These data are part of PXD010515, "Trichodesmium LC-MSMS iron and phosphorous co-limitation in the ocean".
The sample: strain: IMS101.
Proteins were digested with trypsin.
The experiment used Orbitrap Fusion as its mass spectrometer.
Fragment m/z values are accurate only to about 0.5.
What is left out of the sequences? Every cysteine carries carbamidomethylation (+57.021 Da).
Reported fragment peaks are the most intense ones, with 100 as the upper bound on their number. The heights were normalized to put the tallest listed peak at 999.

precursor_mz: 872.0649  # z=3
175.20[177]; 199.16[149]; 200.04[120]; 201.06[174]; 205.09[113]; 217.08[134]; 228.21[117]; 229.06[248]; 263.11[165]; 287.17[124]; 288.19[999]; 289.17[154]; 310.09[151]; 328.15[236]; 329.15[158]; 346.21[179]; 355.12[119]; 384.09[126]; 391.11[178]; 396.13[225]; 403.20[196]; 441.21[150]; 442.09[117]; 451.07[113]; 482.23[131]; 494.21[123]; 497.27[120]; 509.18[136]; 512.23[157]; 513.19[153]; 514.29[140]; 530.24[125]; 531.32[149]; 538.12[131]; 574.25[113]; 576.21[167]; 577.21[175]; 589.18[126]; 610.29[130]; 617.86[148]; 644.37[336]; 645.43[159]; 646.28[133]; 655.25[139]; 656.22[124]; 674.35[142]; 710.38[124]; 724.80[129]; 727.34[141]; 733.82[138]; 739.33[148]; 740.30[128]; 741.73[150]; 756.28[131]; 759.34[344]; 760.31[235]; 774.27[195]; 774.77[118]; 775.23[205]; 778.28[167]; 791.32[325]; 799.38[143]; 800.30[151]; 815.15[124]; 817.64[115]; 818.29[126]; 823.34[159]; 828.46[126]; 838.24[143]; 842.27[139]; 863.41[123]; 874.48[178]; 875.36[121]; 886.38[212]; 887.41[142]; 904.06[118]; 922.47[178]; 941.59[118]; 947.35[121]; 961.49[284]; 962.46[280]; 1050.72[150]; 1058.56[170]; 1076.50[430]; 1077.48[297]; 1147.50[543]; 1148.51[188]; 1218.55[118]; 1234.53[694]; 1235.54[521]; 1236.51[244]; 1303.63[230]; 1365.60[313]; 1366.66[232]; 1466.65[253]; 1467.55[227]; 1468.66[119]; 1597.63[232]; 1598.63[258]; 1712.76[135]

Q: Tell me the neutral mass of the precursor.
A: From (m/z − 1.00728) × 3 we get 2613.173 Da.

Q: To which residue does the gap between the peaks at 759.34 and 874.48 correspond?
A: The spacing of 115.14 matches aspartate (D), whose residue mass is 115.03.

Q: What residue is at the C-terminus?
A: Residue: arginine (R).

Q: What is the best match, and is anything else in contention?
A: M(ox)DQNANTIIMTMSADSDDIKDLR
Estimated confidence: 99%
Other contenders: none

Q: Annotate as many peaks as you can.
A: {"175.20": "y1", "263.11": "b2", "288.19": "y2", "391.11": "b3", "403.20": "y3", "531.32": "y4", "574.25": "y10^2+", "576.21": "b5", "617.86": "y11^2+", "644.37": "y5", "645.43": "y5 M+1", "733.82": "y13^2+", "759.34": "y6", "774.27": "b7-NH3", "791.32": "b7", "799.38": "y14^2+", "818.29": "b15-H2O^2+", "874.48": "y7", "875.36": "y7 M+1", "886.38": "b8-H2O", "887.41": "b8-H2O M+1", "961.49": "y8", "1076.50": "y9", "1077.48": "y9 M+1", "1147.50": "y10", "1234.53": "y11", "1235.54": "y11 M+1", "1365.60": "y12", "1366.66": "y12 M+1", "1466.65": "y13", "1597.63": "y14", "1598.63": "y14 M+1"}

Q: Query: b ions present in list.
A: b2, b3, b5 and b7.

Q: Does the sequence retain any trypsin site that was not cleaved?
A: The number of missed sites is 1: after K20.

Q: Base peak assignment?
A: m/z 288.19 corresponds to y2, i.e. the last 2 residues (LR), charge 1+.

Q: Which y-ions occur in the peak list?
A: y1, y2, y3, y4, y5, y6, y7, y8, y9, y10, y11, y12, y13 and y14.